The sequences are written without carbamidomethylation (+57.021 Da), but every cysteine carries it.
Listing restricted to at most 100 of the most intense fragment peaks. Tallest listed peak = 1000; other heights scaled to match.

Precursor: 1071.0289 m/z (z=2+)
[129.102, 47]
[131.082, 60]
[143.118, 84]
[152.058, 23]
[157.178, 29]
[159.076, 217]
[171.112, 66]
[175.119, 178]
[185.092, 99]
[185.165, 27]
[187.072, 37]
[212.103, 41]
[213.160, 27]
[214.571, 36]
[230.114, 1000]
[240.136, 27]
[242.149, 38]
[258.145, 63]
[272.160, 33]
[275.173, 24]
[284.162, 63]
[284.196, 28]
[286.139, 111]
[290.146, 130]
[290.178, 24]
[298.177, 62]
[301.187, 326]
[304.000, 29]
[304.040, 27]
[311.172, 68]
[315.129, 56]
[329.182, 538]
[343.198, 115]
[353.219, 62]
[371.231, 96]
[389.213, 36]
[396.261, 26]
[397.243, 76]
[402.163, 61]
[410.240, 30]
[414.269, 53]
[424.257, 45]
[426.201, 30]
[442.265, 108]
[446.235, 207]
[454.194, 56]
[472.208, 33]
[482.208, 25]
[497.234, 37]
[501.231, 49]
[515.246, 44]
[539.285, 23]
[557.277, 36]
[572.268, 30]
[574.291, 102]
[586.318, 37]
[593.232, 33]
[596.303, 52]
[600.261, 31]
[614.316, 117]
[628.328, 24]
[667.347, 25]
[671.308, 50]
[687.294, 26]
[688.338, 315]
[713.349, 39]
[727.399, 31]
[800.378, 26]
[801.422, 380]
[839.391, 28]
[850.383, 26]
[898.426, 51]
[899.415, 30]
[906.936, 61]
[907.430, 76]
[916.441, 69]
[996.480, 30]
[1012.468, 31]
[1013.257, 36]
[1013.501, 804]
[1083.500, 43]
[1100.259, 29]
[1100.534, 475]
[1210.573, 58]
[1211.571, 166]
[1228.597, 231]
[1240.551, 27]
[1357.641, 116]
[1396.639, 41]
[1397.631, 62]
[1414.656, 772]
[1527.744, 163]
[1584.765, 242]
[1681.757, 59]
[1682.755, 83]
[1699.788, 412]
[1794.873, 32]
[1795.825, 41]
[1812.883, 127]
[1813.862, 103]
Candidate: SAAVLN(+0.98)GIGEQSPDINQGVDR, 99%
PTMs: deamidation on N6
Elemental formula: C88H145N27O35
Calculated mass: 2140.0396 Da
Precursor mass error: +1.7 ppm
Intensity explained: 83%
Bonds covered: 19 of 20
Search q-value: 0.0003
Order not shown by the fragments: S1-A2
Assignments:
* 175.12 = y1
* 290.15 = y2
* 389.21 = y3
* 446.24 = y4
* 574.29 = y5
* 688.34 = y6
* 801.42 = y7
* 916.44 = y8
* 1013.50 = y9
* 1100.53 = y10
* 1228.60 = y11
* 1357.64 = y12
* 1414.66 = y13
* 1527.74 = y14
* 1584.77 = y15
* 1699.79 = y16
* 1812.88 = y17
* 906.94 = y17^2+
* 159.08 = b2
* 230.11 = b3
* 329.18 = b4
* 442.27 = b5
* 614.32 = b7
* 727.40 = b8
* 671.31 = y6-NH3
* 899.42 = y8-NH3
* 996.48 = y9-NH3
* 1083.50 = y10-NH3
* 1210.57 = y11-H2O
* 1211.57 = y11-NH3
* 1396.64 = y13-H2O
* 1397.63 = y13-NH3
* 1682.76 = y16-NH3
* 1794.87 = y17-H2O
* 212.10 = b3-H2O
* 311.17 = b4-H2O
* 424.26 = b5-H2O
* 539.29 = b6-H2O
* 596.30 = b7-H2O
* 131.08 = a2
* 301.19 = a4
* 414.27 = a5
* 586.32 = a7
* 143.12 = int(AV-CO)
* 171.11 = int(AV)
* 185.09 = int(SP)
* 185.17 = int(VL-CO)
* 187.07 = int(GE)
* 213.16 = int(VL)
* 242.15 = int(AAV)
* 284.20 = int(AVL)
* 286.14 = int(LN(+0.98)G)
* 315.13 = int(GEQ)
* 402.16 = int(GEQS)
* 907.43 = y17^2+ 13C

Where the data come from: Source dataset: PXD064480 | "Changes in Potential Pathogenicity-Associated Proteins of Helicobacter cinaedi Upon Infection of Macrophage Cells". Taxonomy: Helicobacter cinaedi CCUG 18818 = ATCC BAA-847. Experimental condition: strain: ATCC BAA-847. Proteolysis: trypsin. MS instrument: Q Exactive HF.